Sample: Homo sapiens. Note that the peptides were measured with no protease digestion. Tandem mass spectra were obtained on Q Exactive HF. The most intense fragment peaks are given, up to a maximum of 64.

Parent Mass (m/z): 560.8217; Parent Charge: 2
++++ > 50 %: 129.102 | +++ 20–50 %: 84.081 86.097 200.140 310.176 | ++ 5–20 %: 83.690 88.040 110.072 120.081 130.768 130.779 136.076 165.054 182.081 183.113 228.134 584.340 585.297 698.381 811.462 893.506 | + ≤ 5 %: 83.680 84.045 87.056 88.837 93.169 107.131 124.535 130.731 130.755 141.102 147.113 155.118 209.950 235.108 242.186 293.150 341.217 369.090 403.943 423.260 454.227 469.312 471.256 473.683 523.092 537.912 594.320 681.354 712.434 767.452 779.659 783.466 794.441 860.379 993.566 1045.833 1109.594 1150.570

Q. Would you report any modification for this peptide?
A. Negative.

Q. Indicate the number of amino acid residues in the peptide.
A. It contains 9 residues.

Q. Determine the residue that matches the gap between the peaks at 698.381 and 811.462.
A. The step is 113.081; leucine or isoleucine (L/I) has residue mass 113.084 and matches it.

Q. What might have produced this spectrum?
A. NLDKNLIKY, 99%

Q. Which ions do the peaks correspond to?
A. 86.097 is imm(L/I) | 84.081 is imm(K-NH3) | 200.140 is a2 | 310.176 is y2 | 136.076 is imm(Y) | 698.381 is b6 | 811.462 is b7 | 182.081 is y1 | 228.134 is b2 | 893.506 is y7 | 88.040 is imm(D) | 585.297 is b5 | 794.441 is b7-NH3 | 469.312 is int KNLI | 471.256 is b4 | 783.466 is a7 | 293.150 is b5++ | 87.056 is a1 | 681.354 is b6-NH3 | 423.260 is y3 | 341.217 is int NLI | 454.227 is b4-NH3 | 242.186 is int IK